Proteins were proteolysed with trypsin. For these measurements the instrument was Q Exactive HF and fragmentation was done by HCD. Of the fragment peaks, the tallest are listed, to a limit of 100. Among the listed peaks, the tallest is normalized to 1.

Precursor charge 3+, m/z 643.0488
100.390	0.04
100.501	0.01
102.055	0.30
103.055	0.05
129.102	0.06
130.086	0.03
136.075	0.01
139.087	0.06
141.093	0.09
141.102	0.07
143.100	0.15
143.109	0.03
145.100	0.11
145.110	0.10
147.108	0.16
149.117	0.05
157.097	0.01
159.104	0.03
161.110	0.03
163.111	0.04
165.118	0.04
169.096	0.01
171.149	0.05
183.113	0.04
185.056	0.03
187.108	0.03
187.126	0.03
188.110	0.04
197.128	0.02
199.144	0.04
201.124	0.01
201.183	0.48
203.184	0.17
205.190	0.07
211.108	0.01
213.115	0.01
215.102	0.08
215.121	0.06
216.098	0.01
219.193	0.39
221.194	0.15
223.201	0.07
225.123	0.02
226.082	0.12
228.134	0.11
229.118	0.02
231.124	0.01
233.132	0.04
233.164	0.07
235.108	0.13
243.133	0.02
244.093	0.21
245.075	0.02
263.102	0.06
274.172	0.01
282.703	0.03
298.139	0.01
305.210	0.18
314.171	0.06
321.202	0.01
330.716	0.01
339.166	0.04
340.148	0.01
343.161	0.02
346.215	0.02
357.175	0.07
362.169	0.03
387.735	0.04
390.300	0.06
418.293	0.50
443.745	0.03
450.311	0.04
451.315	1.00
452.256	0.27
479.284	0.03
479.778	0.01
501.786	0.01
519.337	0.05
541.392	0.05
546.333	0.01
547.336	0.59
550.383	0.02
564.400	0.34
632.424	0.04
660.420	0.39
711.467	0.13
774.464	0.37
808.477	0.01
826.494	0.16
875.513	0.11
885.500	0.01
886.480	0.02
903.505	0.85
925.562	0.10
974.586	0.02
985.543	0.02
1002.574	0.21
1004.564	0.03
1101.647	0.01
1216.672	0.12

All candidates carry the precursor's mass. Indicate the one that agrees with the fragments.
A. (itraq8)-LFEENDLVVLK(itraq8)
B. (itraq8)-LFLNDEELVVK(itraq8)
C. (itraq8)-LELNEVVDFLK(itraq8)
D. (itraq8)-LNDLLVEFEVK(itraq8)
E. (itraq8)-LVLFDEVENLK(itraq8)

Selected: C, (itraq8)-LELNEVVDFLK(itraq8).

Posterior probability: 99%
Matched peaks: 451.315 y1, 903.505 b5, 547.336 b2, 418.293 b1, 660.420 b3, 774.464 b4, 564.400 y2, 102.055 imm. E, 244.093 NE internal, 1002.574 b6, 305.210 whole tag, 826.494 y4, 235.108 DF-CO internal, 711.467 y3, 226.082 NE-H2O internal, 1216.672 b8, 875.513 a5, 228.134 LN internal, 925.562 y5, 215.102 VD internal, 357.175 ELN internal, 263.102 DF internal, 390.300 a1, 314.171 VVD internal, 519.337 a2, 171.149 VV-CO internal, 632.424 a3, 339.166 ELN-H2O internal, 199.144 VV internal, 187.108 VD-CO internal, 362.169 VDF internal, 282.703 y2++, 886.480 b5-NH3, 243.133 EL internal, 985.543 b6-NH3, 225.123 EL-H2O internal, 229.118 EV internal, 343.161 NEV internal, 201.124 EV-CO internal, 211.108 EV-H2O internal, 216.098 NE-CO internal, 1101.647 b7, 808.477 y4-H2O, 885.500 b5-H2O